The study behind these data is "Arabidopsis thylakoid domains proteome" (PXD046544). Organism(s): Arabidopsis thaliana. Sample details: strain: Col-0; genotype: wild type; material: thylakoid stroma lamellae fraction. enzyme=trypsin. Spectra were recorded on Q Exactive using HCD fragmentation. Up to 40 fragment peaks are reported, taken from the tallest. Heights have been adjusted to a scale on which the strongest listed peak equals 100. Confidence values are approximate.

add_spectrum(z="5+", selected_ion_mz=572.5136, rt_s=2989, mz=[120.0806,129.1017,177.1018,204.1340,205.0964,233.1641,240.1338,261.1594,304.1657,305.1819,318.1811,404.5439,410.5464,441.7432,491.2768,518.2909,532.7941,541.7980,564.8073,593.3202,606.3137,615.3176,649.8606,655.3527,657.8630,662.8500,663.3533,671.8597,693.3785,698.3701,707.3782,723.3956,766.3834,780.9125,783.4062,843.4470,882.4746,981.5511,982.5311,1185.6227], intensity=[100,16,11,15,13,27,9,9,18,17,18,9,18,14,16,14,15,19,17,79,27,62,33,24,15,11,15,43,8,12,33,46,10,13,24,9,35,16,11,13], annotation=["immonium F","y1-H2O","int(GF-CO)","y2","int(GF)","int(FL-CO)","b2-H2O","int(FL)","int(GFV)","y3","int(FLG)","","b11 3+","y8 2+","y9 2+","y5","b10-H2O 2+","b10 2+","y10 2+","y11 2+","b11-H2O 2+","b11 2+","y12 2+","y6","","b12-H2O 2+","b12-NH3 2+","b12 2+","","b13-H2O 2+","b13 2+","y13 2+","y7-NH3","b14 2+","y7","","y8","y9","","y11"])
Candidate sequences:
1. EKELANGRLAM(ox)LAFLGFVVQHNVTGK (0.99)
Modifications: oxidation on M11 | Formula: C128H208N36O36S | Theoretical neutral mass: 2857.5273 Da | Bond coverage: 14 of 25 | Precursor neutral mass: 2857.532 Da | Residues the ladder does not order: E1-A10, N22-V23, G25-K26